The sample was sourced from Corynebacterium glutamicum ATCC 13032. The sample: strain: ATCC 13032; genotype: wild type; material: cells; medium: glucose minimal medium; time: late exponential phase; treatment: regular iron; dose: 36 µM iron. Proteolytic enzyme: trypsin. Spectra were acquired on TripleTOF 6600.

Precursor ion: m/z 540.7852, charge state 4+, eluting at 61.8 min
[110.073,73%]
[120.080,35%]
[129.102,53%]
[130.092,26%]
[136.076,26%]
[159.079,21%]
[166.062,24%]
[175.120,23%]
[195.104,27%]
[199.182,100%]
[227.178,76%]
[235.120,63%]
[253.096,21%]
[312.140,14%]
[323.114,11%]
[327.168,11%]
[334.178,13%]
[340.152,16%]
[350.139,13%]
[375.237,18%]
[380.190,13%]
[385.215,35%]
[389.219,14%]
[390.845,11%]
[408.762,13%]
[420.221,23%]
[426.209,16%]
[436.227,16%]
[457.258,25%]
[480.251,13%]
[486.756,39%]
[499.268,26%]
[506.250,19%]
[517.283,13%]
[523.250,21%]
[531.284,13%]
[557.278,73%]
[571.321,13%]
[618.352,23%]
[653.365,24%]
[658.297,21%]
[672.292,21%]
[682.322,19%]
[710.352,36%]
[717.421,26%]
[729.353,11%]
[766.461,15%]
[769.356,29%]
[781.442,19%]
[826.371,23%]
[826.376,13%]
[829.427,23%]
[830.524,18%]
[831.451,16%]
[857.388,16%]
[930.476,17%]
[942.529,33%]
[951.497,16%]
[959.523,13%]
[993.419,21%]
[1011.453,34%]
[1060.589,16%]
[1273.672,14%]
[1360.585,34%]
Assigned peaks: 175.120 (y1) | 420.221 (y4) | 557.278 (y5) | 769.356 (y7) | 826.376 (y8) | 1011.453 (y10) | 1360.585 (y13) | 227.178 (b2) | 672.292 (y13-NH3²⁺) | 199.182 (a2) | 110.073 (imm. H) | 136.076 (imm. Y)
Peptide call: LILLLPHGYEGQGPDHSSAR
Est. probability: 90%
PTMs: none
Elemental formula: C96H150N28O29
Matched intensity: 33%
Backbone bonds with an ion: 8 of 19
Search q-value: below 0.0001
Precursor neutral mass: 2159.112 Da
Order not shown by the fragments: L3-H7, G8-E10, G11-Q12, P14-D15, S17-A19